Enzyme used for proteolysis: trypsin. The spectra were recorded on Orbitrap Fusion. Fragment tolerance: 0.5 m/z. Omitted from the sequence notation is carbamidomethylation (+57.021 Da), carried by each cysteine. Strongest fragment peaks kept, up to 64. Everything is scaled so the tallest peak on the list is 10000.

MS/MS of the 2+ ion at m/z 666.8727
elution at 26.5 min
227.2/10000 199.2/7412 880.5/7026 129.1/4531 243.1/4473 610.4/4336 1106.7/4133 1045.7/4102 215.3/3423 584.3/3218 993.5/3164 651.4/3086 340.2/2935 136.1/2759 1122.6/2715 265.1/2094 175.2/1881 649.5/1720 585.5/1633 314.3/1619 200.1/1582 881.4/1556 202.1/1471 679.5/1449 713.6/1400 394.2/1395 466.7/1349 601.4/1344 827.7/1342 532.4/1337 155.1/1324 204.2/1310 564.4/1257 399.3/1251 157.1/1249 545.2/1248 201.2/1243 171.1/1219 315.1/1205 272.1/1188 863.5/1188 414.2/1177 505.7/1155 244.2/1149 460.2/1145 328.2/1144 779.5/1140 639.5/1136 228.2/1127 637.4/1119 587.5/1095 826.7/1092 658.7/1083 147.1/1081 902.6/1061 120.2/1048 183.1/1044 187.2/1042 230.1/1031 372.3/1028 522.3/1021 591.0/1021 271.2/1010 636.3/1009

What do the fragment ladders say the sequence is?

Neutral precursor mass: 1331.731 Da, from m/z 666.8727 at charge 2+.

y ions in order from the C-terminus, measured from water plus a proton (19.018):
y1 147.1: +128.1 = K/Q
y(n) 564.4: +417.3 = residues not identified by this step
y(n) 651.4: +87.0 = S
y(n) 779.5: +128.1 = K/Q
y(n) 880.5: +101.0 = T
y(n) 993.5: +113.0 = L/I
y(n) 1106.7: +113.2 = L/I
MH+ minus the last y ion: 226.0 = possibly E + P, or L/I + L/I (order not shown)

b ladder, read from the N-terminal end, beginning with a proton (1.007):
b2 227.2: +226.2 = possibly E + P, or L/I + L/I (order not shown)
b3 340.2: +113.0 = L/I

Partial sequence: [gap 226.2]LLT(K/Q)S[gap 417.3](K/Q). I and L are not distinguished.

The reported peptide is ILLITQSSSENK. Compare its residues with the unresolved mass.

The gap of 226.2 is IL, calculated 226.168.
The gap of 417.3 is SSEN, calculated 417.150.
Calculated mass 1331.730 Da; observed 1331.731 Da.

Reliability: 0.99
Annotation:
227.2	b2
199.2	a2
880.5	y8
129.1	y1-18
610.4	y11^2
1106.7	y10
993.5	y9
651.4	y6
340.2	b3
881.4	y8 13C
564.4	y5
460.2	y4-17
779.5	y7
147.1	y1